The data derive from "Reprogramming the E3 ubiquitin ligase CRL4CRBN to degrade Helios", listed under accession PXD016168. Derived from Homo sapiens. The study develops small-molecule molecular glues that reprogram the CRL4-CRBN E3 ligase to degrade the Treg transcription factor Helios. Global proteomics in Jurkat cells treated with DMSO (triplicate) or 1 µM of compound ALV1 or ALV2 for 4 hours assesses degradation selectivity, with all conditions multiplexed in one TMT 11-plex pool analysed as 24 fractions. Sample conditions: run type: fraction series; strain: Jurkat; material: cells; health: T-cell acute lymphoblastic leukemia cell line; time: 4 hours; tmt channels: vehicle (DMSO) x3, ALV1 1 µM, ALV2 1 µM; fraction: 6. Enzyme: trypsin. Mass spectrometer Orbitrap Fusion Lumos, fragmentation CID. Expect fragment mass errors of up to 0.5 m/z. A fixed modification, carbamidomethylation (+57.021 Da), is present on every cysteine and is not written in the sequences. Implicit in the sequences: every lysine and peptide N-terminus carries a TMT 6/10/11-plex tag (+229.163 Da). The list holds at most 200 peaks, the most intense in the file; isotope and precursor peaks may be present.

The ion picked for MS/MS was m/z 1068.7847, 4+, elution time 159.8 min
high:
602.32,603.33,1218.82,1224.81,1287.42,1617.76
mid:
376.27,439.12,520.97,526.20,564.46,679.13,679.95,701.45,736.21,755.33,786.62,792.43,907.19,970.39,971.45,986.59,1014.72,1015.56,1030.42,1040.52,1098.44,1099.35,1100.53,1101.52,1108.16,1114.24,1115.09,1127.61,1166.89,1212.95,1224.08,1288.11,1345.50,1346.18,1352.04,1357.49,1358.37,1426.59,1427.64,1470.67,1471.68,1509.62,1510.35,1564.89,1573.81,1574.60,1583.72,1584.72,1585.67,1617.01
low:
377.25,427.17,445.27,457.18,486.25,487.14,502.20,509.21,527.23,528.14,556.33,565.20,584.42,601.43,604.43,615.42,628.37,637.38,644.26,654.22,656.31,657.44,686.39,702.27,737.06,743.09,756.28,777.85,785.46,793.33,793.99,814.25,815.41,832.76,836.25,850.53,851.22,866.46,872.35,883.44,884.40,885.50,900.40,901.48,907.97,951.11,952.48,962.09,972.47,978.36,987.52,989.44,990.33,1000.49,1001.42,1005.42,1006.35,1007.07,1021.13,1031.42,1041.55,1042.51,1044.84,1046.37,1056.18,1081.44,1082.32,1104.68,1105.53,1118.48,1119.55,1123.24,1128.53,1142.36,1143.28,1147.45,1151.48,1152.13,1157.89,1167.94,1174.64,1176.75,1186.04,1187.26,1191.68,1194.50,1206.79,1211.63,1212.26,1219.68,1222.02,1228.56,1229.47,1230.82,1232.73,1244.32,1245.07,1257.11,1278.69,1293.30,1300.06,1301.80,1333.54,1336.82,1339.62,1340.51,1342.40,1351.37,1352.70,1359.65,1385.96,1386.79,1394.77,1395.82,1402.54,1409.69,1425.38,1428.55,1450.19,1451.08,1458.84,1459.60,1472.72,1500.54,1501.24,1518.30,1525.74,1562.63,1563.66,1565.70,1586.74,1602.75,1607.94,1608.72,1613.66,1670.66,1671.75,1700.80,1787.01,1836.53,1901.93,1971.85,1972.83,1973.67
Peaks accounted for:
ion	m/z
y1	376.27
y3	602.32
y4	701.45
y5	815.41
y7	1040.52
y7(2+)	520.97
y8	1127.61
y8(2+)	564.46
y10(2+)	679.13
y12(2+)	786.62
y16(2+)	1014.72
y22(2+)	1301.80
b4	656.31
b5	785.46
b6	900.40
b7	971.45
b8	1100.53
b9	1228.56
b10	1357.49
b11	1470.67
b12	1583.72
b16(2+)	986.59
b17(2+)	1030.42
b22(2+)	1287.42
b24(2+)	1394.77
b28(2+)	1617.01
b3-17	526.20
b19-18(2+)	1114.24
y1 iso1	377.25
b3-17 iso1	527.23
y3 iso1	603.33
y4 iso1	702.27
b7 iso1	972.47
y7 iso1	1041.55
b8 iso1	1101.52
y8 iso1	1128.53
b9 iso1	1229.47
b11 iso1	1471.68
b12 iso1	1584.72
Putative IDs:
* QQGLEDAEQELLSDDASSVSQIQSQTQSPQNVPEK: very strong
Formula: C172[13C]8H293N47[15N]2O70; Monoisotopic mass: 4271.1083 Da; Matched intensity: 39%; Bonds covered: 23 of 34; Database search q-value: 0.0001; Organism: Homo sapiens; Order not shown by the fragments: Q1-L4, D14-A16, S18-V19, S20-I22, T26-Q27, P29-Q30, P33-E34